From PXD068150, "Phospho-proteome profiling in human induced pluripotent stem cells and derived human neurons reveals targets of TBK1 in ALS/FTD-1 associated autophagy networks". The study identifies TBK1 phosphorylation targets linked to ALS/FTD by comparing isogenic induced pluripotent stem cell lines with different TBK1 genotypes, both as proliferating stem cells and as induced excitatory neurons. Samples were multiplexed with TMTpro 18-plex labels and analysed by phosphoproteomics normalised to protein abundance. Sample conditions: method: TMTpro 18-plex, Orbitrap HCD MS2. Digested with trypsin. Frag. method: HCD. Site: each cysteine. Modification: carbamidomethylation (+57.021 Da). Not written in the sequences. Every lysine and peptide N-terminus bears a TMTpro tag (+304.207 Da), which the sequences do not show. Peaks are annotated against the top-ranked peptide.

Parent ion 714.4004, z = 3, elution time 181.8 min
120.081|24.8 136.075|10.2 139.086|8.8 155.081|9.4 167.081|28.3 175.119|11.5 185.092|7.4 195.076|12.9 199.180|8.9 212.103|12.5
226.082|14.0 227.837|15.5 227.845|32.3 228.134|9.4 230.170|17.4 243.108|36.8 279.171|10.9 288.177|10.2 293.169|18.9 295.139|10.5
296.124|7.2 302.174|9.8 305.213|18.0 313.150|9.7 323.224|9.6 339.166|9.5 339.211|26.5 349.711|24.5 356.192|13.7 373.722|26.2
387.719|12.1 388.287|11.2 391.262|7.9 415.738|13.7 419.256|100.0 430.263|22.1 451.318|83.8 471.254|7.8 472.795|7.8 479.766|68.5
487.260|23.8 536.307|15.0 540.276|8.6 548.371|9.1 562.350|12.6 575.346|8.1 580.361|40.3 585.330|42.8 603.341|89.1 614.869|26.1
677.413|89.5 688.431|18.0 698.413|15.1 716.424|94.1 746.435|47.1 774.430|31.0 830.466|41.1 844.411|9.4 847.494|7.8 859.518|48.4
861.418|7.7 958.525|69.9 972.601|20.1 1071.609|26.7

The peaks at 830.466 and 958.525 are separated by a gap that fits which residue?
Subtraction gives 128.059, which matches the residue mass of glutamine (Q) (128.059).

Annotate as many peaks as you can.
167.08 (int. PS-H2O) | 185.09 (int. PS) | 228.13 (int. IN) | 243.11 (int. NQ) | 305.21 (intact tag) | 339.21 (y3^2+) | 356.19 (int. INQ) | 373.72 (y4-H3PO4^2+) | 391.26 (a1) | 419.26 (b1) | 430.26 (y5-H3PO4^2+) | 451.32 (y1) | 540.28 (int. PSINQ) | 562.35 (y2-H2O) | 575.35 (a3) | 580.36 (y2) | 585.33 (b3-H2O) | 603.34 (b3) | 677.41 (y3) | 688.43 (a4) | 698.41 (b4-H2O) | 716.42 (b4) | 746.44 (y4-H3PO4) | 830.47 (b5) | 844.41 (y4) | 859.52 (y5-H3PO4) | 958.53 (b6) | 972.60 (y6-H3PO4) | 1071.61 (b7)

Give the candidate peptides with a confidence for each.
NPSINQILLS[+79.9663]PEK (prob. 99%)